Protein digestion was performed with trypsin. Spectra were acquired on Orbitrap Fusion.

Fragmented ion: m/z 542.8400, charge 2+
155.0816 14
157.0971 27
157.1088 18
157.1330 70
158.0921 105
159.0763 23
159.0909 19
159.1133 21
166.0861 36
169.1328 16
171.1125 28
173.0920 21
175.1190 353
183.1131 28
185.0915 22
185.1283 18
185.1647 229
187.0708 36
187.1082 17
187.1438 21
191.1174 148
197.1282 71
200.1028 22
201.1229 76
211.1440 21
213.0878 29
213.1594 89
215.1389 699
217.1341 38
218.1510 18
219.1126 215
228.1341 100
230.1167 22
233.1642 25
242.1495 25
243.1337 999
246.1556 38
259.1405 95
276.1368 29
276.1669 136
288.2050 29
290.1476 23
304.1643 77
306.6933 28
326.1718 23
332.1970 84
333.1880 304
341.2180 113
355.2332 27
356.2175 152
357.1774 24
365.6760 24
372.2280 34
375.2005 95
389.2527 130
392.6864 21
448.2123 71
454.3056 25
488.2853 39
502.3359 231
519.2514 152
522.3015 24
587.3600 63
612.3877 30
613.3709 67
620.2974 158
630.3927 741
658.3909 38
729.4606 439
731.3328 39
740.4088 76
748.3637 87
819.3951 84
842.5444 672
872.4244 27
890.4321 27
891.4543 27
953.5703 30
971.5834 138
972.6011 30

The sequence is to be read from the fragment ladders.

The neutral mass calculated from the precursor m/z 542.8400 and charge 2+ is 1083.665 Da.

Reading the y ions from the C-terminus, with water plus a proton (19.018) as the start:
y1 175.1190: +156.1012 = R
y2 276.1669: +101.0479 = T
y3 389.2527: +113.0858 = L/I
y4 502.3359: +113.0832 = L/I
y5 630.3927: +128.0568 = Q
y6 729.4606: +99.0679 = V
y7 842.5444: +113.0838 = L/I
y8 971.5834: +129.0390 = E
Beyond the last y ion, up to the whole peptide (MH+): 113.09 = L/I

The b ions, taken from the N-terminus, build up from a proton (1.007):
b2 243.1337: +242.1264 = a gap that may be E + L/I, or K + N (this step gives no order)
b3 356.2175: +113.0838 = L/I

Matched peptide: LELVQLITR. Calculated mass: 1083.665 Da. The ladders do not distinguish L from I.

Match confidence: confident, 99%
Peak identities: 157.11 (y1-H2O) | 158.09 (y1-NH3) | 175.12 (y1) | 185.16 (internal LV-CO) | 213.16 (internal LV) | 215.14 (a2) | 228.13 (internal VQ) | 242.15 (internal QL) | 243.13 (b2) | 259.14 (y2-NH3) | 276.17 (y2) | 306.69 (y5-H2O^2) | 341.22 (internal LVQ) | 355.23 (internal QLI) | 356.22 (b3) | 372.23 (y3-NH3) | 389.25 (y3) | 454.31 (internal LVQL) | 502.34 (y4) | 612.39 (y5-H2O) | 613.37 (y5-NH3) | 630.39 (y5) | 729.46 (y6) | 842.54 (y7) | 953.57 (y8-H2O) | 971.58 (y8)
Probable co-eluting peptide: FALVGVFAAQTADGTR, 3+, precursor 541.95. Ions: 219.11 (b2) | 332.20 (b3) | 333.19 (y3) | 448.21 (y4) | 488.29 (b5) | 519.25 (y5) | 620.30 (y6) | 819.40 (y8) | 890.43 (y9)